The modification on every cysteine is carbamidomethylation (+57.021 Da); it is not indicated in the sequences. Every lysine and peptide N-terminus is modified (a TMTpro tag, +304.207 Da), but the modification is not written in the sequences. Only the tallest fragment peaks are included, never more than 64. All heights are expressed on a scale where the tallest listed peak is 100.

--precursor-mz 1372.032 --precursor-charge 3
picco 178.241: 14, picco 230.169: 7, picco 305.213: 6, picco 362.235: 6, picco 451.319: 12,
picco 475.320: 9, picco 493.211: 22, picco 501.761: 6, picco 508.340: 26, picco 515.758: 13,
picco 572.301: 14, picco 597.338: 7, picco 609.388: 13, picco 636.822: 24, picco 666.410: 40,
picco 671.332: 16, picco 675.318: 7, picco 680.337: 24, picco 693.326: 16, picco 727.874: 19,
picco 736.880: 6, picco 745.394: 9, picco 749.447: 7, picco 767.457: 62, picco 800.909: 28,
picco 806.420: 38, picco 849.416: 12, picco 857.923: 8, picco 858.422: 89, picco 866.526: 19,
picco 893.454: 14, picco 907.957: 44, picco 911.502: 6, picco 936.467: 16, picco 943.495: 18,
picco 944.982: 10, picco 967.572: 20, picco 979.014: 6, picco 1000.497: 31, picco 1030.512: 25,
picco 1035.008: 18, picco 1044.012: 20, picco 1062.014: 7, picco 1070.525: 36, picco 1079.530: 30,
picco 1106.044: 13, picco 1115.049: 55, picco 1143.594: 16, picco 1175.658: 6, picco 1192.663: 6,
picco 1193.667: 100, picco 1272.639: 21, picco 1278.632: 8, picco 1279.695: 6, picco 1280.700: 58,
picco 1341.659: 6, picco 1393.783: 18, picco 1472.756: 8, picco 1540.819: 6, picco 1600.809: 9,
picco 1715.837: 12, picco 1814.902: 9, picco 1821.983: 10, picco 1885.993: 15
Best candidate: GISEDSHLESLQDVGQSAAPTFM[Oxidation]ISPETVTGTGK
How sure: 99%
Competing matches: none in contention
PTMs: oxidation on M23; Formula: C164[13C]14H287N41[15N]4O63S; Theoretical neutral mass: 4113.0709 Da; Bond coverage: 28 of 33; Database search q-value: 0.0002; Protein's organism: Homo sapiens
Fragment ions: 1193.667 is y9; 858.422 is b13++; 767.457 is y5; 1280.700 is y10; 1115.049 is b19++; 907.957 is b14++; 666.410 is y4; 806.420 is b5; 1070.525 is b18-H2O++; 1000.497 is b16++; 1079.530 is b18++; 800.909 is b12++; 508.340 is y2; 1030.512 is b7; 680.337 is b10++; 636.822 is b9++; 493.211 is internal PTFM[Oxidation]; 1272.639 is b9; 967.572 is y7; 1044.012 is b17++; 727.874 is b11-H2O++; 866.526 is y6; 1035.008 is b17-H2O++; 1393.783 is y11; 943.495 is y15++; 1143.594 is b8; 936.467 is b15++; 693.326 is internal PTFM[Oxidation]IS; 671.332 is b10-H2O++; 1885.993 is y15; 893.454 is b6; 572.301 is b8++; 1106.044 is b19-H2O++; 609.388 is y3; 515.758 is b7++; 451.319 is y1; 849.416 is b13-H2O++; 1715.837 is b13; 1821.983 is y15-CH4SO; 475.320 is b2; 1600.809 is b12; 1814.902 is b14; 1472.756 is b11; 1278.632 is b22-H2O++; 597.338 is y9++; 749.447 is y5-H2O; 305.213 is cleaved tag; 1341.659 is b10-H2O; 736.880 is b11++; 979.014 is y16++; 362.235 is b1; 1175.658 is y9-H2O; 911.502 is y15-CH4SO++; 1540.819 is y12

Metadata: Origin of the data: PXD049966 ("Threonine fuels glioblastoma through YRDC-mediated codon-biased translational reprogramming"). The sample analysed here came from Homo sapiens. Sample details: strain: GSC456; material: glioblastoma stem cells; health: glioblastoma; fraction: 04. Digestion enzyme: trypsin. MS2 spectra: HCD, acquired on Orbitrap Fusion Lumos.